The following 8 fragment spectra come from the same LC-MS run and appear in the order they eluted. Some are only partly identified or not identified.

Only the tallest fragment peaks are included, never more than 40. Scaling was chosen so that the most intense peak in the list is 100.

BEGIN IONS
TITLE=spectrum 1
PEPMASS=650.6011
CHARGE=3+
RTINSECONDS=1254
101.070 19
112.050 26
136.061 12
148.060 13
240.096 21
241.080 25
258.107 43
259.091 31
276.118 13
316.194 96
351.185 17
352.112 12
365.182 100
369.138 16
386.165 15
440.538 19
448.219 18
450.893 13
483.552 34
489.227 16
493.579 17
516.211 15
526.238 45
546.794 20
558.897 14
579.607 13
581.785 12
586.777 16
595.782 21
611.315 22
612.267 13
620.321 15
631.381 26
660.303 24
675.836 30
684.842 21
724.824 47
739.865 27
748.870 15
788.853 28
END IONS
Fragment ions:
| m/z | ion |
|---|---|
| 148.060 | y_1 |
| 276.118 | y_2 |
| 365.182 | b_3²⁺ |
| 258.107 | y_2-H2O |
| 259.091 | y_2-NH3 |
| 386.165 | y_3-H2O |
| 631.381 | b_3-H3PO4 |
| 316.194 | b_3-H3PO4²⁺ |
| 448.219 | b_5-H3PO4²⁺ |
| 595.782 | b_8-H3PO4²⁺ |
| 660.303 | b_9-H3PO4²⁺ |
| 724.824 | b_10-H3PO4²⁺ |
| 788.853 | b_11-H3PO4²⁺ |
| 101.070 | Q immonium |
Candidate: (tmtpro)-SRT(ph)PS(ph)ASHEEQQE [50%]; (tmtpro)-SRT(ph)PSAS(ph)HEEQQE [30%]; (tmtpro)-S(ph)RTPS(ph)ASHEEQQE [10%]; (tmtpro)-S(ph)RTPSAS(ph)HEEQQE [5%]

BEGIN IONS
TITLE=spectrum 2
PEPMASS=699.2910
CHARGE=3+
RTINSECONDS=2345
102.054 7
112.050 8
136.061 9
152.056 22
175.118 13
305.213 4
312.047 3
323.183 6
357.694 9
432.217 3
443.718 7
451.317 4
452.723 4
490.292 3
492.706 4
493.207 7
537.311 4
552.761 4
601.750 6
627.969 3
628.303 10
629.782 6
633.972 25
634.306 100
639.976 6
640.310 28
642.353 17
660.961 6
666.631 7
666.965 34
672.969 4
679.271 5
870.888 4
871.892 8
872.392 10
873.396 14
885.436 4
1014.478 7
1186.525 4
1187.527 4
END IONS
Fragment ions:
| m/z | ion |
|---|---|
| 175.118 | y_1 |
| 432.217 | y_3 |
| 642.353 | y_5 |
| 885.436 | y_7 |
| 1014.478 | y_8 |
| 1186.525 | y_10 |
| 323.183 | b_3-H3PO4²⁺ |
| 492.706 | b_6-H3PO4²⁺ |
| 666.631 | precursor-H3PO4³⁺ |
| 102.054 | E immonium |
| 305.213 | whole tag |
| 1187.527 | y_10 13C |
Candidate: (tmtpro)-S(ph)RDS(ph)GDENEPIQER [98%]
Mods: a TMTpro tag on the N-terminus, phosphorylation on S1 and phosphorylation on S4 | Precursor mass error: -3.3 ppm | Matched intensity: 19% | Order not shown by the fragments: S1-S4, G5-D6, N8-E9, P10-I11, Q12-E13

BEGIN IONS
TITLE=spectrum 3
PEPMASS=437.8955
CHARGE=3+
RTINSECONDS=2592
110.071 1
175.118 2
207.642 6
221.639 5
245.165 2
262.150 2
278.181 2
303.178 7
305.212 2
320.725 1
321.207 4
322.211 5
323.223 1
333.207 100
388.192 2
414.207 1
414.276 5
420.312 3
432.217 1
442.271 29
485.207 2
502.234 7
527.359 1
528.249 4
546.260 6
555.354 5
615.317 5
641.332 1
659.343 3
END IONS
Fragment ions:
| m/z | ion |
|---|---|
| 175.118 | y_1 |
| 262.150 | y_2 |
| 442.271 | b_1 |
| 221.639 | b_1²⁺ |
| 555.354 | b_2 |
| 278.181 | b_2²⁺ |
| 546.260 | y_5-H3PO4 |
| 659.343 | y_6-H3PO4 |
| 414.276 | a_1 |
| 527.359 | a_2 |
| 432.217 | precursor-NH3³⁺ |
| 110.071 | H immonium |
| 305.212 | whole tag |
Candidate: (tmtpro)-HIINTS(ph)SR [65%]; (tmtpro)-HIINT(ph)SSR [30%]

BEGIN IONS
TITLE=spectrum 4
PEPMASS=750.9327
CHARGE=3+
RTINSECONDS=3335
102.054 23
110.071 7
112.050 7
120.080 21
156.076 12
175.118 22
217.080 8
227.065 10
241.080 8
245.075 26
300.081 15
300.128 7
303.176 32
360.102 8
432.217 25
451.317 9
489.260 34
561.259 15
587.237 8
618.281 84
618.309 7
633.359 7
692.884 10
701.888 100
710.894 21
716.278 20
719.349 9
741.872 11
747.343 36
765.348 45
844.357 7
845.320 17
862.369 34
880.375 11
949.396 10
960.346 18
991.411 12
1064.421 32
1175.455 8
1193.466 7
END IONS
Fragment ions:
| m/z | ion |
|---|---|
| 175.118 | y_1 |
| 303.176 | y_2 |
| 432.217 | y_3 |
| 561.259 | y_4 |
| 618.281 | y_5 |
| 765.348 | y_6 |
| 880.375 | y_7 |
| 587.237 | b_2 |
| 716.278 | b_3 |
| 845.320 | b_4 |
| 960.346 | b_5 |
| 949.396 | y_8-H3PO4 |
| 1064.421 | y_9-H3PO4 |
| 1193.466 | y_10-H3PO4 |
| 489.260 | b_2-H3PO4 |
| 747.343 | b_4-H3PO4 |
| 862.369 | b_5-H3PO4 |
| 991.411 | b_6-H3PO4 |
| 217.080 | int. DE-CO |
| 227.065 | int. DE-H2O |
| 245.075 | int. DE |
| 360.102 | int. DED |
| 102.054 | E immonium |
| 120.080 | F immonium |
Candidate: (tmtpro)-S(ph)DEEDEDS(ph)DFGEEQR [98%]
Mods: a TMTpro tag on the N-terminus, phosphorylation on S1 and phosphorylation on S8 | Precursor mass error: -3.8 ppm | Matched intensity: 70% | Order not shown by the fragments: S1-D2, E6-S8

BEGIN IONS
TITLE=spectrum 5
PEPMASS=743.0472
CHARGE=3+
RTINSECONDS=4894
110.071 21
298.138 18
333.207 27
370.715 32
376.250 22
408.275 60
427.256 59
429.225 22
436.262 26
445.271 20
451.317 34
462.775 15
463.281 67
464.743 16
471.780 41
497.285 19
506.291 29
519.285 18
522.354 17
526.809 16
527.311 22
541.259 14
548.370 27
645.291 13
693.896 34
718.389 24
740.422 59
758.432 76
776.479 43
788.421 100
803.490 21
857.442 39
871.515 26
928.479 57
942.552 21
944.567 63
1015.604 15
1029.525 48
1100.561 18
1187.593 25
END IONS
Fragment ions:
| m/z | ion |
|---|---|
| 519.285 | y_5 |
| 788.421 | y_8 |
| 376.250 | b_1 |
| 463.281 | b_2 |
| 758.432 | b_5 |
| 871.515 | b_6 |
| 942.552 | b_7 |
| 857.442 | y_9-H3PO4 |
| 429.225 | y_9-H3PO4²⁺ |
| 928.479 | y_10-H3PO4 |
| 464.743 | y_10-H3PO4²⁺ |
| 1029.525 | y_11-H3PO4 |
| 1100.561 | y_12-H3PO4 |
| 1187.593 | y_13-H3PO4 |
| 445.271 | b_2-H2O |
| 740.422 | b_5-H2O |
Candidate: (tmtpro)-ASPPTLASATAS(ph)PTATATAR [99%]
Mods: a TMTpro tag on the N-terminus and phosphorylation on S12 | Precursor mass error: -0.9 ppm | Matched intensity: 48% | Order not shown by the fragments: P3-T5, S8-S12, P13-A15, T16-R20

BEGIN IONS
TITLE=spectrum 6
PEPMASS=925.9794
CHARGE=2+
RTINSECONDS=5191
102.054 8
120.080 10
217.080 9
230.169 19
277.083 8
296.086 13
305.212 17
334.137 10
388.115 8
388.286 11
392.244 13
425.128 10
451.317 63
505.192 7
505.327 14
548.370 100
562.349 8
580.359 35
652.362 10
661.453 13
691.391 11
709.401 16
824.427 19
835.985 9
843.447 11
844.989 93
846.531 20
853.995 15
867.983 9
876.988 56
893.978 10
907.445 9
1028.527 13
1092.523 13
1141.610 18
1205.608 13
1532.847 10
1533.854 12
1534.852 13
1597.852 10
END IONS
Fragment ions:
| m/z | ion |
|---|---|
| 451.317 | y_1 |
| 548.370 | y_2 |
| 661.453 | y_3 |
| 846.531 | y_5 |
| 392.244 | b_1 |
| 505.327 | b_2 |
| 652.362 | b_3 |
| 907.445 | b_6-H3PO4 |
| 1092.523 | b_8-H3PO4 |
| 1205.608 | b_9-H3PO4 |
| 876.988 | precursor-H3PO4²⁺ |
| 893.978 | precursor-CH4SO²⁺ |
| 305.212 | whole tag |
Candidate: (tmtpro)-SLM(ox)AS(ph)DGQLPK(tmtpro) [95%]
Mods: a TMTpro tag on the N-terminus, oxidation on M3, phosphorylation on S5 and a TMTpro tag on K11 | Precursor mass error: -3.4 ppm | Matched intensity: 46% | Order not shown by the fragments: A4-D6, G7-Q8

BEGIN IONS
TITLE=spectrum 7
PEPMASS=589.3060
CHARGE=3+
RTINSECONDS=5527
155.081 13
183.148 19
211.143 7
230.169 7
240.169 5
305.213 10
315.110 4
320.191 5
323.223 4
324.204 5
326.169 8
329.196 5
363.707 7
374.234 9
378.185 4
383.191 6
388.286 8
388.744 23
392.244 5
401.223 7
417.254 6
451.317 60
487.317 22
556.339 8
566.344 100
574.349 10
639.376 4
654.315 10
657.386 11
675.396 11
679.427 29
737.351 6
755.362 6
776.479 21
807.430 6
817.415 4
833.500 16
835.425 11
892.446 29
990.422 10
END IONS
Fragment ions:
| m/z | ion |
|---|---|
| 451.317 | y_1 |
| 566.344 | y_2 |
| 679.427 | y_3 |
| 776.479 | y_4 |
| 388.744 | y_4²⁺ |
| 833.500 | y_5 |
| 417.254 | y_5²⁺ |
| 990.422 | b_6 |
| 487.317 | b_2-H3PO4 |
| 574.349 | b_3-H3PO4 |
| 654.315 | b_3-H2O |
| 675.396 | b_4-H3PO4 |
| 755.362 | b_4-H2O |
| 835.425 | b_5-H3PO4 |
| 892.446 | b_6-H3PO4 |
| 155.081 | int. GP |
| 183.148 | int. PL-CO |
| 211.143 | int. PL |
| 315.110 | int. C(cam)GP |
| 326.169 | int. PLD |
| 383.191 | int. GPLD |
| 305.213 | whole tag |
Candidate: (tmtpro)-S(ph)ISTC(cam)GPLDK(tmtpro) [70%]; (tmtpro)-SIS(ph)TC(cam)GPLDK(tmtpro) [20%]

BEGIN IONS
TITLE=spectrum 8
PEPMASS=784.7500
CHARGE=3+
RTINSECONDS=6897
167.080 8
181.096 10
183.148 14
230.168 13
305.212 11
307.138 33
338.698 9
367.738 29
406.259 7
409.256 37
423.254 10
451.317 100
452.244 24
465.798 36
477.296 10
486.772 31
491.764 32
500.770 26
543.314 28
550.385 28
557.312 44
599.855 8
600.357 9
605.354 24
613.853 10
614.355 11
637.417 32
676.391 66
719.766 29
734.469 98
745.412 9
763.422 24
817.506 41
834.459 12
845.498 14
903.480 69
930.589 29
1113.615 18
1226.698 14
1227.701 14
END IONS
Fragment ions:
| m/z | ion |
|---|---|
| 451.317 | y_1 |
| 550.385 | y_2 |
| 637.417 | y_3 |
| 734.469 | y_4 |
| 367.738 | y_4²⁺ |
| 406.259 | b_1 |
| 477.296 | b_2 |
| 605.354 | b_3 |
| 676.391 | b_4 |
| 763.422 | b_5 |
| 834.459 | b_6 |
| 817.506 | y_5-H3PO4 |
| 409.256 | y_5-H3PO4²⁺ |
| 930.589 | y_6-H3PO4 |
| 465.798 | y_6-H3PO4²⁺ |
| 745.412 | b_5-H2O |
| 903.480 | b_7-H3PO4 |
| 1113.615 | b_9-H3PO4 |
| 1226.698 | b_10-H3PO4 |
| 305.212 | whole tag |
| 1227.701 | b_10-H3PO4 13C |
Candidate: (tmtpro)-TAQASAS(ph)PLILT(ph)PSVK(tmtpro) [99%]
Mods: a TMTpro tag on the N-terminus, phosphorylation on S7, phosphorylation on T12 and a TMTpro tag on K16 | Precursor mass error: -5.0 ppm | Matched intensity: 66% | Order not shown by the fragments: S7-T12

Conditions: Sample conditions: fraction: 1. Peptides were generated by digestion with trypsin. The peptide ions were fragmented by HCD.